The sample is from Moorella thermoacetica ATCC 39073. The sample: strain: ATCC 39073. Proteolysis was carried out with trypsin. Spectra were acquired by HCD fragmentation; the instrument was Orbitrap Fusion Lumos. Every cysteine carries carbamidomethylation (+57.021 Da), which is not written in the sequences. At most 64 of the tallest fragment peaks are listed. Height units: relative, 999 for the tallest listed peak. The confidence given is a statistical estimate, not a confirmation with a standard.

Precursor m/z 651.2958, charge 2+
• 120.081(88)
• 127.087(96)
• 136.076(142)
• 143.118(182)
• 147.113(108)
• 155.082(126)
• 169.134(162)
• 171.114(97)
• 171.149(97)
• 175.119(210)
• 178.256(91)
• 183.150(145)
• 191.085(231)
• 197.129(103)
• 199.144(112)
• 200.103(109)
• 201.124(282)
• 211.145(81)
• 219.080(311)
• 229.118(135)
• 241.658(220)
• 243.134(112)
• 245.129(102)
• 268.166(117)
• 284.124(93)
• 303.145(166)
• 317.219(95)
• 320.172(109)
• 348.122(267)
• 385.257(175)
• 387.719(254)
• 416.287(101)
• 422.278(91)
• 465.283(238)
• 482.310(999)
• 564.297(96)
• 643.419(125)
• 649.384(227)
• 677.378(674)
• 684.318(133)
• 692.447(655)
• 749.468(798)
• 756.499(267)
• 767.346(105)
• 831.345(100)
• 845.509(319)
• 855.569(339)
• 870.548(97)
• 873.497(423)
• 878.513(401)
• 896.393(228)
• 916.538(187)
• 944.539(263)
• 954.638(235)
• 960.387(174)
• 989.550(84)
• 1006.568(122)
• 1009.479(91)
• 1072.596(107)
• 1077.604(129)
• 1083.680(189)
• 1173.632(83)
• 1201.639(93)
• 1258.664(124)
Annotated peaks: 175.12 y1, 684.32 y5, 831.35 y6, 960.39 y7, 229.12 b2, 767.35 y6-CH4SO, 896.39 y7-CH4SO, 1009.48 y8-CH4SO, 201.12 a2, 136.08 imm(Y)
Putative peptide: DIIEM[Oxidation]YMNTR (90%)
PTMs: oxidation on M5; Elemental formula: C54H88N14O19S2; Error: -1.6 ppm; Intensity explained: 12%; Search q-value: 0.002; Order not fixed by the main ion series: D1-I2, Y6-T9
Probably co-isolated: YRPFLPVAQEGPLPPLR (3+, m/z 650.70): 320.17 b2, 385.26 y3, 482.31 y4, 564.30 b4, 677.38 b5, 692.45 y6, 749.47 y7, 873.50 b7, 878.51 y8, 944.54 b8, 1006.57 y9, 1072.60 b9, 1077.60 y10, 1201.64 b10, 1258.66 b11